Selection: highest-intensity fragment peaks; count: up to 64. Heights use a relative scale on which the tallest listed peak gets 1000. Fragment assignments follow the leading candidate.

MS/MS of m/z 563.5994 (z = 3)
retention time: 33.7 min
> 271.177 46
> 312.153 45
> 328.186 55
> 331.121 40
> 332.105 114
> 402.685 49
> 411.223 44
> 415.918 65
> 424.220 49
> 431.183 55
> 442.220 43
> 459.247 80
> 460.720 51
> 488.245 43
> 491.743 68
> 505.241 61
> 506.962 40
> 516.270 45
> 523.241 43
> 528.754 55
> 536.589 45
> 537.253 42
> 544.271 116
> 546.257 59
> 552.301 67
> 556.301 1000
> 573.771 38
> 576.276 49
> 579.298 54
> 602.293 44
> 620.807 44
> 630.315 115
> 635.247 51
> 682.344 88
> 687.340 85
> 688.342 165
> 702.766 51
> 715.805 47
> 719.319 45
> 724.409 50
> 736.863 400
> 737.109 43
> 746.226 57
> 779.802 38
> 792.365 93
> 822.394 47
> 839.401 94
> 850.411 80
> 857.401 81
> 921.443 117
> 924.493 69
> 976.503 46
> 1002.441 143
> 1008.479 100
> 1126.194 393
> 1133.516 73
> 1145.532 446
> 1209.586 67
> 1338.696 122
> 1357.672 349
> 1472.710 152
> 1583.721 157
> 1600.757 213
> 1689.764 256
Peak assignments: 459.247 (y3 +HFR) | 556.301 (y4 +P) | 687.340 (y5 +M) | 850.411 (y6 +Y) | 921.443 (y7 +A) | 1008.479 (y8 +S) | 1145.532 (y9 +H) | 1357.672 (y11 +VL) | 1472.710 (y12 +D) | 736.863 (y12^2+) | 332.105 (b3 +SQ(+0.98)D) | 431.183 (b4 +V) | 544.271 (b5 +L) | 839.401 (b8 +HSA) | 1002.441 (b9 +Y) | 442.220 (y3-17) | 620.807 (y10-18^2+) | 1583.721 (y13-18) | 792.365 (y13-18^2+) | 516.270 (a5) | 328.186 (int(DVL))
Peptide matches:
1. SQ(+0.98)DVLHSAYMPHFR, probability 98%
Modifications: deamidation on Q2; Share of listed intensity explained: 54%; Bonds covered: 10 of 13; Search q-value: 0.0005; Precursor neutral mass: 1687.776 Da; Order taken from the database: S1-Q2, H12-R14

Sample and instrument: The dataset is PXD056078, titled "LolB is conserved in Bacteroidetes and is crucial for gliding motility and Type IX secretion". Taxon: Flavobacterium johnsoniae. Peptides were generated by digestion with trypsin. Which instrument? timsTOF Pro.